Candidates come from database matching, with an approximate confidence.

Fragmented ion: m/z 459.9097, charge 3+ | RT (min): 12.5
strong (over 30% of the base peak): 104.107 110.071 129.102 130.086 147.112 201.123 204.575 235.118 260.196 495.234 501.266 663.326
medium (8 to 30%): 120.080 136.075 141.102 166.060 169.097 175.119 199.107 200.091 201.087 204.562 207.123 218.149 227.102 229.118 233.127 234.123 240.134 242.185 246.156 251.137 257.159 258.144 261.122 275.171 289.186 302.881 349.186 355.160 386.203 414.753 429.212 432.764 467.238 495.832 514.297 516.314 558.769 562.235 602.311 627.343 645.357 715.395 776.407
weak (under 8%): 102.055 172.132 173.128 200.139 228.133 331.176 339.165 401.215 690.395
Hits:
1) PHPYPALTPEQK (prob. 0.99)
Precursor error: -1.1 ppm; Intensity explained: 49%; Bond coverage: 7 of 11; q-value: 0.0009; Species: Mus musculus; Measured neutral mass: 1376.707 Da; Residues whose order the peaks leave open: P1-H2, P3-Y4, P5-A6, P9-E10
Fragment annotation:
mz,ion
102.055,E immonium
110.071,H immonium
129.102,y1-H2O
130.086,y1-NH3
136.075,Y immonium
147.112,y1
207.123,a2
235.118,b2
251.137,y4²⁺
257.159,y2-H2O
258.144,y2-NH3
275.171,y2
355.160,int. PEQ
386.203,y3-H2O
429.212,int. PYPA
467.238,a4
495.234,b4
501.266,y4
602.311,y5
663.326,b6
715.395,y6
776.407,b7
Probable second peptide in the scan: LPM[Oxidation]GM[Oxidation]TAENLAAK, charge 3, m/z 460.23; its peaks: y2 218.149, y3 289.186, y5 516.314, b5 562.235, y6 645.357

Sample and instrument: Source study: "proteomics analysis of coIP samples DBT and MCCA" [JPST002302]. Organism(s): Mus musculus. The sample: treatment: anti-MCCA antibody pull-down. Protease for the digest: trypsin. Run on Q Exactive, fragmented with HCD.